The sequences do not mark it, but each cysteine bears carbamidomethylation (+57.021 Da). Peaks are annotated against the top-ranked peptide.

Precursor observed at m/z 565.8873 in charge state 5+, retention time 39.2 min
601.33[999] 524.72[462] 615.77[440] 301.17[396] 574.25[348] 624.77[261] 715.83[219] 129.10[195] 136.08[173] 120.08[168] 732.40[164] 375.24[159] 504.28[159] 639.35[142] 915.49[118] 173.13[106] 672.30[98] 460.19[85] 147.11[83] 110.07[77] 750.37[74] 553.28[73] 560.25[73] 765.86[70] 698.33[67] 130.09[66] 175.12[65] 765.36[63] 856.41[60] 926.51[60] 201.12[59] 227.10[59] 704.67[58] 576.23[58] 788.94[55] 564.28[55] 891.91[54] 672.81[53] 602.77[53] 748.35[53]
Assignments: 175.12 y1 +R, 375.24 y3 +LS, 504.28 y4 +E, 601.33 y5 +P, 301.17 y5^2+, 915.49 y8 +NSL, 639.35 y11^2+ +YAK, 732.40 y13^2+ +SV, 788.94 y14^2+ +I, 576.23 b4, 460.19 b8^2+, 524.72 b9^2+ +E, 574.25 b10^2+ +V, 624.77 b11^2+ +T, 615.77 b11-H2O^2+, 715.83 b13-H2O^2+, 765.36 b14-H2O^2+, 765.86 b14-NH3^2+, 173.13 internal VT-CO, 201.12 internal VT, 227.10 internal PE, 110.07 imm(H), 136.08 imm(Y)
Best match: HDWHQTGGEVTISVYAKNSLPELSR selected as M+1
Confidence in the match: 0.90
Could also be: nothing close
PTMs: none
Calculated mass: 2823.3940 Da
Intensity explained: 78%
Backbone bonds with an ion: 12 of 24
Taxon: Homo sapiens
Measured neutral mass: 2824.400 Da (M+1 peak)

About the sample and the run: This one is from Homo sapiens. Digested with trypsin. Fragmentation | HCD.